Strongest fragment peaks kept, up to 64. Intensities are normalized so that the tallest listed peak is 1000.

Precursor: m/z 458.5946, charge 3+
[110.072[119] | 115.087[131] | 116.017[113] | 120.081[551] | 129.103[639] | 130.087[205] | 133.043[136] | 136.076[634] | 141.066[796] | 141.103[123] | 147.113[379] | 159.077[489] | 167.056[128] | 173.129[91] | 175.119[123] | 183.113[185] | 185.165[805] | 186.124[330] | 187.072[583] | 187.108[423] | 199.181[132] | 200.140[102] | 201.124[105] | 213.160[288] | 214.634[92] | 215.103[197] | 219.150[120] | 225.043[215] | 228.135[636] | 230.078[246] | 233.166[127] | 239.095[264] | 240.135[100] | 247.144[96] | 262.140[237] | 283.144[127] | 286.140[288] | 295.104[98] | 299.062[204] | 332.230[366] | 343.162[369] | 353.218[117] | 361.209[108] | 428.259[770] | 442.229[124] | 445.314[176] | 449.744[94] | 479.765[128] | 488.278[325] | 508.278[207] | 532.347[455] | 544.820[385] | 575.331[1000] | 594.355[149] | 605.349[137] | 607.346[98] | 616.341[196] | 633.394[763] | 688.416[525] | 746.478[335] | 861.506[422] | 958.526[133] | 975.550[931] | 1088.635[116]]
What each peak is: 975.550 y9, 633.394 y6, 129.103 y1-H2O, 187.072 b2, 159.077 a2, 532.347 y5, 861.506 y8, 544.820 y10²⁺, 147.113 y1, 343.162 int. IND, 332.230 y3, 746.478 y7, 488.278 y9²⁺, 286.140 b3, 130.087 y1-NH3, 445.314 y4, 594.355 y11²⁺, 958.526 y9-NH3, 479.765 y9-NH3²⁺, 442.229 int. DVIN, 1088.635 y10
Assignment: ADVINDLTSIGKK (high)
Mods: none | Theoretical neutral mass: 1372.7562 Da | Error: +4.2 ppm | Cleavages seen: 10 of 12 | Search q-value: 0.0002 | Protein's organism: Plasmodium falciparum | Neutral mass: 1372.762 Da

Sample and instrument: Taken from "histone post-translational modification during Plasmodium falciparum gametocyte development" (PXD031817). This one is from Plasmodium falciparum 3D7. Saponin-released gametocytes lysed in Triton buffer; histones acid-extracted (0.25 M HCl), TCA-precipitated, separated by SDS-PAGE, three gel slices digested with trypsin, chymotrypsin or elastase; NanoAcquity nanoLC coupled to Q Exactive Plus Orbitrap MS/MS. Sample conditions: strain: 3D7; material: gametocytes; extract: acid-extracted histones, in-gel digest. The protease here was trypsin. The mass spectrometer was Q Exactive Plus.